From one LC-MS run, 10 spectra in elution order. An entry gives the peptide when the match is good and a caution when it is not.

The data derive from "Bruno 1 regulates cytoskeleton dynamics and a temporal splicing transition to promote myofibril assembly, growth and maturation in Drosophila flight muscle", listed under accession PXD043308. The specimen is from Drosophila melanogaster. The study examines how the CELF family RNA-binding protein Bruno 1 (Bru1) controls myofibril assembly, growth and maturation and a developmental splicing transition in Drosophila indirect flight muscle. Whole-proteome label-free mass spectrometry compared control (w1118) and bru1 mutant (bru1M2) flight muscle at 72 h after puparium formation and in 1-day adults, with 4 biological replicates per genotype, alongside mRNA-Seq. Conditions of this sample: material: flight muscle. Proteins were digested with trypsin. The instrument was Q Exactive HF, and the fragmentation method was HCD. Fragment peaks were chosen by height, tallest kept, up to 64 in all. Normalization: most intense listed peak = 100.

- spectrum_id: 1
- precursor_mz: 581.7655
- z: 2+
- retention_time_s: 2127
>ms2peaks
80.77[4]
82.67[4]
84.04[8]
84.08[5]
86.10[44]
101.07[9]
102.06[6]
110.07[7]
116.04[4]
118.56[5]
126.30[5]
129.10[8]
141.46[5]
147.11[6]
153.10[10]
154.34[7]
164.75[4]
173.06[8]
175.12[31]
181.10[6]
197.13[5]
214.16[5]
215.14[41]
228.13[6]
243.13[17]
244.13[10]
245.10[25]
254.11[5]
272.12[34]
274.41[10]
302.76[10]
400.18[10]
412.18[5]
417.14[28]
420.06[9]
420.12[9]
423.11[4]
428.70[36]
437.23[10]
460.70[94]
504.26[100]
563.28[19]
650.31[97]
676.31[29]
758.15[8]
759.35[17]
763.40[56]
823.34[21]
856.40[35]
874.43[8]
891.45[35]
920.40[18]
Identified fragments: 175.12 [y1] | 504.26 [y4] | 676.31 [y6] | 823.34 [y7] | 412.18 [y7(2+)] | 920.40 [y8] | 460.70 [y8(2+)] | 243.13 [b2] | 759.35 [y7-CH4SO] | 856.40 [y8-CH4SO] | 428.70 [y8-CH4SO(2+)] | 215.14 [a2] | 417.14 [PM(+15.99)GD internal] | 84.04 [Imm-E-H2O] | 86.10 [Imm-L/I] | 102.06 [Imm-E]
Proposed peptide: LEPM(+15.99)GDPTMR (confidence 0.99)
Modified residues: oxidation on M4; Precursor error: +0.5 ppm; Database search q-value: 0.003
Apparently also in the isolation window: DGVQISSTAER (2+), giving 173.06 [b2] | 272.12 [b3] | 400.18 [b4] | 563.28 [y5] | 650.31 [y6] | 763.40 [y7] | 891.45 [y8]

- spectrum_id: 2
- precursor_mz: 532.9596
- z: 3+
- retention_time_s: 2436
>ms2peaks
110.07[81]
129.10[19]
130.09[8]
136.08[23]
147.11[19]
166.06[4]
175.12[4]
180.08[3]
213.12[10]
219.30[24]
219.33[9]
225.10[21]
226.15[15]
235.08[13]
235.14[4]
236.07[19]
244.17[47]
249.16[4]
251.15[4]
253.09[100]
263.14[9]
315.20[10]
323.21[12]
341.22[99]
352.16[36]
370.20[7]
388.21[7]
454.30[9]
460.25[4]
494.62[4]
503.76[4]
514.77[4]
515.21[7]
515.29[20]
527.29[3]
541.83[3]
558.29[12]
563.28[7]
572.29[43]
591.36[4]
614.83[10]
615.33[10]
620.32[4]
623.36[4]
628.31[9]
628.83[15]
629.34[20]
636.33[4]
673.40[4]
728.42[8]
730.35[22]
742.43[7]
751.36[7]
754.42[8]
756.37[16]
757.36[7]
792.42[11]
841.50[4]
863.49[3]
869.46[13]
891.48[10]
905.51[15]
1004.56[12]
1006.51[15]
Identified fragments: 147.11 [y1] | 244.17 [y2] | 341.22 [y3] | 454.30 [y4] | 591.36 [y5] | 728.42 [y6] | 841.50 [y7] | 541.83 [y9(2+)] | 623.36 [y10(2+)] | 494.62 [y12(3+)] | 253.09 [b2] | 352.16 [b3] | 628.31 [b5] | 756.37 [b6] | 869.46 [b7] | 1006.51 [b8] | 503.76 [b8(2+)] | 572.29 [b9(2+)] | 628.83 [b10(2+)] | 129.10 [y1-H2O] | 130.09 [y1-NH3] | 226.15 [y2-H2O] | 323.21 [y3-H2O] | 235.08 [b2-H2O] | 563.28 [b9-H2O(2+)] | 620.32 [b10-NH3(2+)] | 225.10 [a2] | 527.29 [precursor-NH3(3+)] | 235.14 [VY-CO internal] | 251.15 [LH internal] | 263.14 [VY internal] | 388.21 [LHH internal] | 110.07 [Imm-H] | 136.08 [Imm-Y] | 629.34 [b10(2+) iso1]
Proposed peptide: DHVYLQLHHLPPK (confidence 0.99)
Modified residues: none; Precursor error: -0.2 ppm; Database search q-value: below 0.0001

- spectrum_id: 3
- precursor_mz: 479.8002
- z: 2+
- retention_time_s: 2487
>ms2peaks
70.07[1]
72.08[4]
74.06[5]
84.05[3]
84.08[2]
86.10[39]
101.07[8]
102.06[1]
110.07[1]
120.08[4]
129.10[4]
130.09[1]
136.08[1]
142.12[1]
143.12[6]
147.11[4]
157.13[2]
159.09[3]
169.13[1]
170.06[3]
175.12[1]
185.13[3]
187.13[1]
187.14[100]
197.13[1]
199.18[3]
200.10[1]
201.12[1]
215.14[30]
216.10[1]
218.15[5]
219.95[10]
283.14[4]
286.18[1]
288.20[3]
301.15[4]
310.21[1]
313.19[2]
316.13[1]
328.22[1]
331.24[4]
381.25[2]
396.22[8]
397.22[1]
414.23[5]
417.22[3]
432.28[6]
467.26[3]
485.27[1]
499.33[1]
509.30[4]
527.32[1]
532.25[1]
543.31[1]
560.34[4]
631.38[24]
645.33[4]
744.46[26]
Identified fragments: 147.11 [y1] | 218.15 [y2] | 331.24 [y3] | 432.28 [y4] | 560.34 [y5] | 631.38 [y6] | 744.46 [y7] | 215.14 [b2] | 328.22 [b3] | 527.32 [b5] | 129.10 [y1-H2O] | 130.09 [y1-NH3] | 201.12 [y2-NH3] | 543.31 [y5-NH3] | 197.13 [b2-H2O] | 310.21 [b3-H2O] | 381.25 [b4-H2O] | 509.30 [b5-H2O] | 74.06 [a1] | 187.14 [a2] | 499.33 [a5] | 157.13 [IA-CO internal] | 185.13 [IA internal] | 200.10 [AQ internal] | 283.14 [AQT-H2O internal] | 286.18 [TIA internal] | 301.15 [AQT internal] | 313.19 [IAQ internal] | 84.05 [Imm-Q-NH3] | 84.08 [Imm-K-NH3] | 86.10 [Imm-L/I] | 101.07 [Imm-Q]
Proposed peptide: TLIAQTIAK (confidence 0.99)
Modified residues: none; Precursor error: -0.0 ppm; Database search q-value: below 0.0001

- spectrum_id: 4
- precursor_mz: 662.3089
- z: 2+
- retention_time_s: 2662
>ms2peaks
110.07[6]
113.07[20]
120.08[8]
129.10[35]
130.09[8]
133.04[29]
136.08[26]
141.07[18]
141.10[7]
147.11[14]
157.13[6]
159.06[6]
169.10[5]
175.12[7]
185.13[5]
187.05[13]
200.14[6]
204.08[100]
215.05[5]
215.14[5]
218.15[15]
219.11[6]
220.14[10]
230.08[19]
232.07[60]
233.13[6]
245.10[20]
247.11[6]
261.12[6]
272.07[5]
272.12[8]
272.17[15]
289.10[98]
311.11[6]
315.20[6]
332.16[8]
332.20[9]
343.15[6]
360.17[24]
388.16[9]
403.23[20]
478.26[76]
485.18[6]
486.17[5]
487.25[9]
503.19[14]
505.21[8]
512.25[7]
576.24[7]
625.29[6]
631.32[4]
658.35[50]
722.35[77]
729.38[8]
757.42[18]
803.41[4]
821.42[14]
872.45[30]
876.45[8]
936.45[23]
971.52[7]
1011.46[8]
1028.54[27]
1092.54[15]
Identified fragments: 147.11 [y1] | 218.15 [y2] | 478.26 [y4] | 722.35 [y6] | 821.42 [y7] | 936.45 [y8] | 1092.54 [y10] | 232.07 [b2] | 289.10 [b3] | 388.16 [b4] | 503.19 [b5] | 129.10 [y1-H2O] | 130.09 [y1-NH3] | 200.14 [y2-H2O] | 658.35 [y6-CH4SO] | 757.42 [y7-CH4SO] | 872.45 [y8-CH4SO] | 1028.54 [y10-CH4SO] | 485.18 [b5-H2O] | 133.04 [a1] | 204.08 [a2] | 360.17 [a4] | 233.13 [PY-CO internal] | 245.10 [PM(+15.99) internal] | 261.12 [PY internal] | 272.12 [GVD internal] | 332.16 [PYA internal] | 505.21 [PM(+15.99)PY internal] | 136.08 [Imm-Y]
Proposed peptide: C(+57.02)AGVDVPM(+15.99)PYAK (confidence 0.99)
Modified residues: carbamidomethylation on C1 and oxidation on M8; Precursor error: +2.5 ppm; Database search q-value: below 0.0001

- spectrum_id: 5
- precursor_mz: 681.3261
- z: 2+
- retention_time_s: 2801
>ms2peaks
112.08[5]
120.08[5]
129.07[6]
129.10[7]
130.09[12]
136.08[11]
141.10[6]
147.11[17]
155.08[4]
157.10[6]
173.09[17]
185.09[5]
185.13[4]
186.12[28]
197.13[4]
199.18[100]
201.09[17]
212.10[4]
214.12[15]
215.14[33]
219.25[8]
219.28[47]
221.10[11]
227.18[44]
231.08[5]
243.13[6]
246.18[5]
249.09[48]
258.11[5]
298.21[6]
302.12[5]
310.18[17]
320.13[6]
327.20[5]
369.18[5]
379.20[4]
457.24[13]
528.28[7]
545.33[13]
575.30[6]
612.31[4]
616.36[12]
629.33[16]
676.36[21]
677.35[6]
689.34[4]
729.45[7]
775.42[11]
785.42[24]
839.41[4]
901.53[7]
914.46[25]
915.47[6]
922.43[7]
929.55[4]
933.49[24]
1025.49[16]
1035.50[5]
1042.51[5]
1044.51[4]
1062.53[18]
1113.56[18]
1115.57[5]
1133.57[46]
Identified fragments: 147.11 [y1] | 310.18 [y2] | 457.24 [y3] | 528.28 [y4] | 629.33 [y5] | 785.42 [y7] | 914.46 [y8] | 1042.51 [y9] | 1113.56 [y10] | 249.09 [b2] | 320.13 [b3] | 129.10 [y1-H2O] | 130.09 [y1-NH3] | 1025.49 [y9-NH3] | 185.09 [b2-CH4SO] | 231.08 [b2-H2O] | 302.12 [b3-H2O] | 221.10 [a2] | 120.08 [Imm-F] | 136.08 [Imm-Y]
Proposed peptide: M(+15.99)TAQEGVTAFYK (confidence 0.99)
Modified residues: oxidation on M1; Precursor error: +3.2 ppm; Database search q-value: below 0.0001
Apparently also in the isolation window: LIAEGTVTAEEVK (2+), giving 227.18 [b2] | 246.18 [y2] | 298.21 [b3] | 575.30 [y5] | 775.42 [y7] | 933.49 [y9] | 1062.53 [y10] | 1133.57 [y11]

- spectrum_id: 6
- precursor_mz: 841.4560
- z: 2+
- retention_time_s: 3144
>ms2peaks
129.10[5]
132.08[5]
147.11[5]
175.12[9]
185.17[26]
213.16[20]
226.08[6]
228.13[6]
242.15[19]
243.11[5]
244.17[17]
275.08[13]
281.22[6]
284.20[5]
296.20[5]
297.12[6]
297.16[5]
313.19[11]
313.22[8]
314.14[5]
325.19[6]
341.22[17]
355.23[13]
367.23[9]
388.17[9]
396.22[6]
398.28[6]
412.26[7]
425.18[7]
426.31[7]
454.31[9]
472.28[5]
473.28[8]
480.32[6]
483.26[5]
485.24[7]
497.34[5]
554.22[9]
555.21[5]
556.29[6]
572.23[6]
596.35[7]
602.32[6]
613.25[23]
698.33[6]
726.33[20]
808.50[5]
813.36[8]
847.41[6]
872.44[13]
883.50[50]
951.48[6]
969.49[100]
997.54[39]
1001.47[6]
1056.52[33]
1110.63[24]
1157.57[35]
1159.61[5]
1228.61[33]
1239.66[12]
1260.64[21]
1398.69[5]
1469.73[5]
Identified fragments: 147.11 [y1] | 244.17 [y2] | 472.28 [y4] | 872.44 [y8] | 969.49 [y9] | 485.24 [y9(2+)] | 1056.52 [y10] | 1157.57 [y11] | 1228.61 [y12] | 213.16 [b2] | 284.20 [b3] | 341.22 [b4] | 454.31 [b5] | 129.10 [y1-H2O] | 951.48 [y9-H2O] | 185.17 [a2] | 313.22 [a4] | 426.31 [a5] | 228.13 [VAG internal] | 242.15 [AGL internal] | 313.19 [AGLA internal] | 613.25 [PPSSED internal]
Proposed peptide: LVAGLATSPPSSEDLPK (confidence 0.99)
Modified residues: none; Precursor error: +2.4 ppm; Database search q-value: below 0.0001

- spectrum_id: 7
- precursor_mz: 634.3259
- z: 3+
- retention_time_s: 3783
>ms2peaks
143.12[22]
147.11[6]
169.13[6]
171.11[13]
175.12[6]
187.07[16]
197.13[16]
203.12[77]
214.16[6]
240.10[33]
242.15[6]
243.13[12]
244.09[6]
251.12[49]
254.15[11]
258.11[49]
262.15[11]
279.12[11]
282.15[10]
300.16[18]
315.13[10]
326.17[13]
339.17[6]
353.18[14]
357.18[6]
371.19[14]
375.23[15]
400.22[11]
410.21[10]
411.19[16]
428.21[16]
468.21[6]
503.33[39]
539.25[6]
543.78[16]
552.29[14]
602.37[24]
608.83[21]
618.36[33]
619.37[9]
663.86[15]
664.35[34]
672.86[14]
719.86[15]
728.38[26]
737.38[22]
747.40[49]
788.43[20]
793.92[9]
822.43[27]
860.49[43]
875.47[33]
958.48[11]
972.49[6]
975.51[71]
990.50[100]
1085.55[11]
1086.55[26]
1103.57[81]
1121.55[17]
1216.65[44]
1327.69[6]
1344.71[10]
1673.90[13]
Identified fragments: 147.11 [y1] | 503.33 [y4] | 618.36 [y5] | 747.40 [y6] | 860.49 [y7] | 975.51 [y8] | 1103.57 [y9] | 552.29 [y9(2+)] | 1216.65 [y10] | 608.83 [y10(2+)] | 1344.71 [y11] | 672.86 [y11(2+)] | 737.38 [y12(2+)] | 793.92 [y13(2+)] | 822.43 [y14(2+)] | 258.11 [b3] | 315.13 [b4] | 428.21 [b5] | 958.48 [y8-NH3] | 1085.55 [y9-H2O] | 1086.55 [y9-NH3] | 543.78 [y9-NH3(2+)] | 1327.69 [y11-NH3] | 663.86 [y11-H2O(2+)] | 664.35 [y11-NH3(2+)] | 728.38 [y12-H2O(2+)] | 240.10 [b3-H2O] | 410.21 [b5-H2O] | 539.25 [b6-H2O] | 400.22 [a5] | 143.12 [GL-CO internal] | 171.11 [GL internal] | 187.07 [EG internal] | 214.16 [QI-CO internal] | 242.15 [QI internal] | 243.13 [LE internal] | 244.09 [QD internal] | 282.15 [EGL-H2O internal] | 300.16 [EGL internal] | 353.18 [LEQ-H2O internal] | 357.18 [IQD internal] | 371.19 [LEQ internal]
Proposed peptide: GAEGLEQIQDLEDSLRK (confidence 0.99)
Modified residues: none; Precursor error: +1.1 ppm; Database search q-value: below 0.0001
Apparently also in the isolation window: FMDSWNLISR (2+), giving 175.12 [y1] | 262.15 [y2] | 279.12 [b2] | 375.23 [y3] | 875.47 [y7] | 990.50 [y8] | 1121.55 [y9]

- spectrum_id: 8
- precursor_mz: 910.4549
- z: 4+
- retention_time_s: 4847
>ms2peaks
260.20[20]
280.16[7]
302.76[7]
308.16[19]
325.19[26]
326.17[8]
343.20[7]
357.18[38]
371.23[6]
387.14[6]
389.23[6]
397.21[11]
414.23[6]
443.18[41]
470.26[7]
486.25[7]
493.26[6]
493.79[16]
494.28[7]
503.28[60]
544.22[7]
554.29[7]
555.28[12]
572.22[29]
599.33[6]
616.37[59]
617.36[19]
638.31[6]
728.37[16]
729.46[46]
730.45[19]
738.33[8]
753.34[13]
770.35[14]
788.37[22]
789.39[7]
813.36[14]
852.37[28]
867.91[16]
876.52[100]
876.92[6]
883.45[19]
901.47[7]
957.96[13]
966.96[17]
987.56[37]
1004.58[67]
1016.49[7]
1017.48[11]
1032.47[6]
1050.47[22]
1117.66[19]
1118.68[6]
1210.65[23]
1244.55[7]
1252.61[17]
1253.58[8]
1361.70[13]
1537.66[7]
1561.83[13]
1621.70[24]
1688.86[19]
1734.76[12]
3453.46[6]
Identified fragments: 260.20 [y2] | 389.23 [y3] | 503.28 [y4] | 616.37 [y5] | 729.46 [y6] | 876.52 [y7] | 1004.58 [y8] | 1117.66 [y9] | 1361.70 [y11] | 1688.86 [y14] | 343.20 [b3] | 414.23 [b4] | 788.37 [b8] | 901.47 [b9] | 876.92 [b16(2+)] | 371.23 [y3-H2O] | 486.25 [y4-NH3] | 599.33 [y5-NH3] | 987.56 [y8-NH3] | 493.79 [y8-H2O(2+)] | 494.28 [y8-NH3(2+)] | 325.19 [b3-H2O] | 326.17 [b3-NH3] | 397.21 [b4-NH3] | 554.29 [b6-H2O] | 555.28 [b6-NH3] | 770.35 [b8-H2O] | 883.45 [b9-H2O] | 867.91 [b16-H2O(2+)] | 966.96 [b18-H2O(2+)] | 357.18 [LNE internal] | 387.14 [PC(+57.02)E internal] | 443.18 [PTED internal] | 470.26 [ILNE internal] | 572.22 [PTEDE internal] | 738.33 [PC(+57.02)EITH internal]
Proposed peptide: QTIAGTTDLPC(+57.02)EITHNPTPTEDEIQFILNEIK (confidence 0.90)
Modified residues: carbamidomethylation on C11; Precursor error: +2.3 ppm; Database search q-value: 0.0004

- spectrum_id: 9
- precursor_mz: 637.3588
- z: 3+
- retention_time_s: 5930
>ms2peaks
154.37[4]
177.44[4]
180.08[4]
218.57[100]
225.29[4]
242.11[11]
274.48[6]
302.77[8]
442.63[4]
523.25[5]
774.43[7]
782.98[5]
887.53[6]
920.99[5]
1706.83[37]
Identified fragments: 774.43 [y7] | 887.53 [y8] | 242.11 [b3]
Proposed peptide: (+42.01)-AAGLEQLQGLLQSLGELK (confidence 0.60)

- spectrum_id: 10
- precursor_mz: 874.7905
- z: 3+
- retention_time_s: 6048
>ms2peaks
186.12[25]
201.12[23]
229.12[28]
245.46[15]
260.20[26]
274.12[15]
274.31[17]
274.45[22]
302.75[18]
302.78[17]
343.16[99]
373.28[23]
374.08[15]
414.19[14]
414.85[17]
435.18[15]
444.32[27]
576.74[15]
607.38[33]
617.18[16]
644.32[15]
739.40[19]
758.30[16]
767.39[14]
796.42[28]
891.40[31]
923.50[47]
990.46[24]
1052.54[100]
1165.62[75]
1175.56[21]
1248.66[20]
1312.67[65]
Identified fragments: 260.20 [y2] | 373.28 [y3] | 444.32 [y4] | 607.38 [y5] | 923.50 [y8] | 1052.54 [y9] | 1165.62 [y10] | 1312.67 [y11] | 229.12 [b2] | 343.16 [b3] | 1248.66 [y11-CH4SO] | 767.39 [b8-NH3] | 201.12 [a2]
Proposed peptide: VENVGLTAINDALM(+15.99)IENAMYAILK (confidence 0.90)
Modified residues: oxidation on M14; Precursor error: +2.0 ppm; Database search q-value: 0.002